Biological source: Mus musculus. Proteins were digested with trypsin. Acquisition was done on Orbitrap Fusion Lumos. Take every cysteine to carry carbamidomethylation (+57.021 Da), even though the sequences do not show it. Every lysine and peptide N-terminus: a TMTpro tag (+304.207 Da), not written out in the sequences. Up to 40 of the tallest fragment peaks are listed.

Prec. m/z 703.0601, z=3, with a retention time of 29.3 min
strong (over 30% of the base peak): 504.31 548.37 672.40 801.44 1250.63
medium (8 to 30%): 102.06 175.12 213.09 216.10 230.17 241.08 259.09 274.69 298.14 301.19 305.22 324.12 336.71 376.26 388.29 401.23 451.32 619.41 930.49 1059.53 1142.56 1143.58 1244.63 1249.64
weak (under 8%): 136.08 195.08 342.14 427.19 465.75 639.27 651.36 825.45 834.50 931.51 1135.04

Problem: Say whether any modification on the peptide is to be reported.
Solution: No.

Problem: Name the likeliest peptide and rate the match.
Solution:
- AQPAEEETLSQAPK, near certain, 99%

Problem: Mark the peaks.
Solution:
- imm. E, 102.06
- SQ internal, 216.10
- EE-H2O internal, 241.08
- EE internal, 259.09
- y2++, 274.69
- PAE internal, 298.14
- tag ion, 305.22
- b1, 376.26
- PAEE internal, 427.19
- y1, 451.32
- b2, 504.31
- y2, 548.37
- y3, 619.41
- b4, 672.40
- b5, 801.44
- y5, 834.50
- b6, 930.49
- b7, 1059.53
- b8-H2O, 1142.56

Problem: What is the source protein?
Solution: Rho guanine nucleotide exchange factor 25 (Arhgef25, Q9CWR0), residues 174 to 187.

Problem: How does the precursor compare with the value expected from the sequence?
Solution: Theory gives m/z 703.0557; the error is then +6.2 ppm.

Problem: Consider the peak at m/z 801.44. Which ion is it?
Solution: m/z 801.44 corresponds to b5, i.e. the first 5 residues (AQPAE), charge 1+.

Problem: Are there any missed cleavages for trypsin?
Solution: Count: 0.